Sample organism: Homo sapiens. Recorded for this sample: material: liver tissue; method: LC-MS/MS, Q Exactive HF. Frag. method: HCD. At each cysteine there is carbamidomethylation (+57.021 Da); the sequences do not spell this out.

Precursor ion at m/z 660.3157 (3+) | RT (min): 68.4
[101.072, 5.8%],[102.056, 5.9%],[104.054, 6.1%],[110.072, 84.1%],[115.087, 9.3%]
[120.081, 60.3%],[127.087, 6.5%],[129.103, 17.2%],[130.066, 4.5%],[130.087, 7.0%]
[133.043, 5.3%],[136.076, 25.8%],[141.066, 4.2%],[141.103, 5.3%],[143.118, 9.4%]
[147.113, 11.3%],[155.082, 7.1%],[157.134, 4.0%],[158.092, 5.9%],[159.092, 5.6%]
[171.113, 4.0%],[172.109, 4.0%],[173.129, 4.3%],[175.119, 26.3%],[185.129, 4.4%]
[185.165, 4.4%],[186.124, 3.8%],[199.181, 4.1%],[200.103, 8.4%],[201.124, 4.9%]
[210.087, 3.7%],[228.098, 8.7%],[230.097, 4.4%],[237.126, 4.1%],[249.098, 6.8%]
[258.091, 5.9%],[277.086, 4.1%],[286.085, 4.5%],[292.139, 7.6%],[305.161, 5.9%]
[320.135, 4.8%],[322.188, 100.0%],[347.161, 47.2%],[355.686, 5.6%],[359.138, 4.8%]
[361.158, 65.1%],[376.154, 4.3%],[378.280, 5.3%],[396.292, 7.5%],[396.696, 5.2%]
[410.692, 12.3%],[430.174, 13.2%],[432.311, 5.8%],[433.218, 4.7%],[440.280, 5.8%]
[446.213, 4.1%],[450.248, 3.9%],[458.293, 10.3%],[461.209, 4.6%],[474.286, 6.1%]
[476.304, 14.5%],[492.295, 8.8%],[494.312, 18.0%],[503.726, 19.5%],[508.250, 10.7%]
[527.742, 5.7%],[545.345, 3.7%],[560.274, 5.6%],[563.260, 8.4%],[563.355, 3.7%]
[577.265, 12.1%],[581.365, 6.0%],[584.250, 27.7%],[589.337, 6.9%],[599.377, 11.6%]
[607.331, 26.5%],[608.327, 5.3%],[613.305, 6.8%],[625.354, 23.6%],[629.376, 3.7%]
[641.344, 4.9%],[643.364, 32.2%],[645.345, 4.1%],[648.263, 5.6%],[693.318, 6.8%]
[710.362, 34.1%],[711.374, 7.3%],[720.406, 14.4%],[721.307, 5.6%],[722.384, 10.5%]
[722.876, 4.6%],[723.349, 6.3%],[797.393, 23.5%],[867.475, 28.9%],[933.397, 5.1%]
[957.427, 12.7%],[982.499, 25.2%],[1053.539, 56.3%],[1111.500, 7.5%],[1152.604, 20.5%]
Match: (+42.01)-MGSM(+15.99)APGHVADFLVADFR (75%); else (+42.01)-M(+15.99)GSMAPGHVADFLVADFR (15%)
Localization is not certain.
Source protein: Ketohexokinase (KHK, P50053); Position in protein: 60-77; Neutral mass: 1977.925 Da
Matched peaks under the best match: 175.119 y1, 322.188 y2, 508.250 y4, 607.331 y5, 720.406 y6, 867.475 y7, 982.499 y8, 1053.539 y9, 1152.604 y10, 645.345 y11^2, 722.384 y13^2, 158.092 y1-NH3, 305.161 y2-NH3, 292.139 internal PGH, 104.054 imm. M, 110.072 imm. H, 120.081 imm. F